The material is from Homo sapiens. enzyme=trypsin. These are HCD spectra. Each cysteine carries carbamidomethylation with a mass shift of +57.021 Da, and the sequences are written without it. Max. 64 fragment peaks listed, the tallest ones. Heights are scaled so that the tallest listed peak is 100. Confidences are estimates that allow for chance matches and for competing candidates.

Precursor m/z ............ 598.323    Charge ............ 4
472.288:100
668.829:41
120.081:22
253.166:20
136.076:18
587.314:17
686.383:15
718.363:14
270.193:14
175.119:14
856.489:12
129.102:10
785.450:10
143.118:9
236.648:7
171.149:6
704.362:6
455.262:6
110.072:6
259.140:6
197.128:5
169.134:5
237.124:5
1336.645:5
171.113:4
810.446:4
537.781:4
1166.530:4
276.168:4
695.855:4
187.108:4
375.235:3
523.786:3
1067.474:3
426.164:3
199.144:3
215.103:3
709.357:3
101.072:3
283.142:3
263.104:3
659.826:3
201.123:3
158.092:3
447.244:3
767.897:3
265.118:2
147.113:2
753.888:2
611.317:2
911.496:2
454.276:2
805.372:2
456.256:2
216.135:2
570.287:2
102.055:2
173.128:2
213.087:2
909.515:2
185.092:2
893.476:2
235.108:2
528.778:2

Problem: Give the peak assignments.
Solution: y(1)+ +R at 175.119; y(2)+ +T at 276.168; y(3)+ +V at 375.235; y(4)+ +P at 472.288; y(4)++ at 236.648; y(5)+ +D at 587.314; y(6)+ +V at 686.383; y(7)+ +V at 785.450; y(8)+ +A at 856.489; b(2)+ +LR at 270.193; b(7)+ at 810.446; b(8)+ +T at 911.496; b(9)++ +Y at 537.781; b(10)++ +F at 611.317; b(11)+ +D at 1336.645; b(11)++ at 668.829; b(12)++ +V at 718.363; b(13)++ +V at 767.897; y(1)-NH3+ at 158.092; y(2)-NH3+ at 259.140; y(4)-H2O+ at 454.276; y(4)-NH3+ at 455.262; y(5)-NH3+ at 570.287; b(2)-NH3+ at 253.166; b(8)-H2O+ at 893.476; b(8)-H2O++ at 447.244; b(9)-H2O++ at 528.778; b(11)-H2O++ at 659.826; b(12)-H2O++ at 709.357; int(VA-CO) at 143.118; int(PV-CO) at 169.134; int(VA) at 171.113; int(VV-CO) at 171.149; int(VT-CO) at 173.128; int(DP-CO) at 185.092; int(DV-CO) at 187.108; int(PV) at 197.128; int(VV) at 199.144; int(VT) at 201.123; int(DP) at 213.087; int(DV) at 215.103; int(FD-CO) at 235.108; int(TY-CO) at 237.124; int(FD) at 263.104; int(TY) at 265.118; int(YFD) at 426.164; E immonium at 102.055; F immonium at 120.081; Y immonium at 136.076

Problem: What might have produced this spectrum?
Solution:
1. LRPKEGETYFDVVAVVDPVTR, probability 99%

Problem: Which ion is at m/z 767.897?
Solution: That's b(13)++ at m/z 767.897, in other words the first 13 residues (LRPKEGETYFDVV), charge 2+.

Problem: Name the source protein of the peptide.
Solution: UDP-glucose:glycoprotein glucosyltransferase 1 (UGGT1, Q9NYU2), residues 978 to 998.

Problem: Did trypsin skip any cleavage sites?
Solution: 1 (after K4).